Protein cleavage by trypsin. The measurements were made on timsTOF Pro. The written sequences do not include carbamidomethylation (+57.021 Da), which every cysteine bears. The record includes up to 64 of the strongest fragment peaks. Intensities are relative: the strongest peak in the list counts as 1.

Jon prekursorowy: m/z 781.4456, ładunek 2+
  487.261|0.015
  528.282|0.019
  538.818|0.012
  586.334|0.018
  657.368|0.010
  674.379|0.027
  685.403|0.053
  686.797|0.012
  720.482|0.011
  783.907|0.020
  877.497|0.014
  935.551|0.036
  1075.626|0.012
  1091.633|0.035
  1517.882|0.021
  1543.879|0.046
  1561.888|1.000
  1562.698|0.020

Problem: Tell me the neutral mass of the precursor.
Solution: Mass (neutral) 1560.877 Da, computed as (m/z − 1.00728) × 2.

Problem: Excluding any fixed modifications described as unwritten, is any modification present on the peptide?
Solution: Modifications to report: none.

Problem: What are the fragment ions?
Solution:
487.261 → y5
528.282 → b5
586.334 → y6
657.368 → b13-NH3++
674.379 → y13++
685.403 → y7
877.497 → b8
935.551 → y9
1075.626 → b10
1091.633 → y11
1561.888 → parent

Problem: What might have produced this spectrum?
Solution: TLQQGVHIVVGTPGR 99%

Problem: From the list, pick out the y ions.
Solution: y5, y6, y7, y9, y11 and y13.